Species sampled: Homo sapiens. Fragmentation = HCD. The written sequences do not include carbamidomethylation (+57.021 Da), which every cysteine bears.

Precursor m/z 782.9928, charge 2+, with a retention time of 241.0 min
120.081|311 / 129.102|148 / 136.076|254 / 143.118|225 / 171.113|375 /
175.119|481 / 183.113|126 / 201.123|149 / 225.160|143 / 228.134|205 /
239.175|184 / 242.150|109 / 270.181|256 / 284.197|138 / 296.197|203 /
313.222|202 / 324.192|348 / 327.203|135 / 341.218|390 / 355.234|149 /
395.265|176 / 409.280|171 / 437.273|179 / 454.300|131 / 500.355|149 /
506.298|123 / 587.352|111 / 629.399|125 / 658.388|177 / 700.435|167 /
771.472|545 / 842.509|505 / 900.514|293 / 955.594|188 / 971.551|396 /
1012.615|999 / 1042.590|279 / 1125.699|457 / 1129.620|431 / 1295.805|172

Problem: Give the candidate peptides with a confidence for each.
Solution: VAVGLLGIALALLGER
Conf.: 99%

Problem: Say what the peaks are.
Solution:
* 175.119 = y1
* 587.352 = y5
* 658.388 = y6
* 771.472 = y7
* 842.509 = y8
* 955.594 = y9
* 1012.615 = y10
* 1125.699 = y11
* 1295.805 = y13
* 171.113 = b2
* 270.181 = b3
* 327.203 = b4
* 143.118 = a2
* 228.134 = internal AVG
* 242.150 = internal GIA
* 284.197 = internal GLL
* 341.218 = internal AVGL
* 355.234 = internal LGIA

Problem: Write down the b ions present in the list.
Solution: b2, b3 and b4.